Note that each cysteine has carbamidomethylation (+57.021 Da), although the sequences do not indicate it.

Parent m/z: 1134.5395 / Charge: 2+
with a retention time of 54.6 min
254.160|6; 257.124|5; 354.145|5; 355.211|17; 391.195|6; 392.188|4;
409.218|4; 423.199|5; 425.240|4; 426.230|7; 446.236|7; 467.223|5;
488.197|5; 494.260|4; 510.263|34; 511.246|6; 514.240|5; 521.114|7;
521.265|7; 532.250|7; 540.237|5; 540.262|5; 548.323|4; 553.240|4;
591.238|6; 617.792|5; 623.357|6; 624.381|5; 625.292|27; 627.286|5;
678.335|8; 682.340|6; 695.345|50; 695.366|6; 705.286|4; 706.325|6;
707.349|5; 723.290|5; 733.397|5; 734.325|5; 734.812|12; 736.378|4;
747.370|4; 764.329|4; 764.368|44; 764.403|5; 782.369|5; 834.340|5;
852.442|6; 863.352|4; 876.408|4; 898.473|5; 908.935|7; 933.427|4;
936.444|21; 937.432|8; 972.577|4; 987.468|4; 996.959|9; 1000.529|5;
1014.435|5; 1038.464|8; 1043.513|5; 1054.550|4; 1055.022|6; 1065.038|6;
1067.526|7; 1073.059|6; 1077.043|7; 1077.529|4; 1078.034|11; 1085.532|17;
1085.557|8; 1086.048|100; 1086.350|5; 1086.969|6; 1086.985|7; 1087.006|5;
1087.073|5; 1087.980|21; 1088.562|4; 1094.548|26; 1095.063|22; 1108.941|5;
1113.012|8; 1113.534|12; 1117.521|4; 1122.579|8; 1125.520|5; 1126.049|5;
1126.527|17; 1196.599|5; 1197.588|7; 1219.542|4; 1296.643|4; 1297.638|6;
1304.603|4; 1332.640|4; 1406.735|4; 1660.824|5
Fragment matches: 254.160 is b2+ | 355.211 is b3+ | 392.188 is y3-NH3+ | 409.218 is y3+ | 425.240 is internal-LPVD | 510.263 is y4+ | 625.292 is y5+ | 695.345 is b6+ | 695.366 is y12-NH3++ | 723.290 is y6-NH3+ | 764.368 is b7-H3PO4+ | 936.444 is y8+ | 1038.464 is b18-H2O++ | 1085.557 is precursor-H3PO4++ | 1125.520 is precursor-H2O++ | 1196.599 is y10+ | 1219.542 is b10+ | 1332.640 is b11+ | 1406.735 is y12+ | 1660.824 is b15-H3PO4+
Candidates, best first: {"RPTPQDS(ph)PIFLPVDDTSFR": 0.99}
Chemical formula: C98H151N26O34P
Backbone bonds with an ion: 10 of 18
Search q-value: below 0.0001
Protein: Fatty acid synthase (FASN, P49327)
Protein positions: 1405-1423
Taxon: Homo sapiens
Neutral mass: 2267.064 Da
Residues whose order the peaks leave open: R1-P2, P4-D6, P8-I9, P12-D14, S17-R19

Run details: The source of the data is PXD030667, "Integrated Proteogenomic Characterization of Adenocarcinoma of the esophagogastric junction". This sample is of Homo sapiens origin. Proteolysis was carried out with trypsin. The instrument in this experiment was autoflex.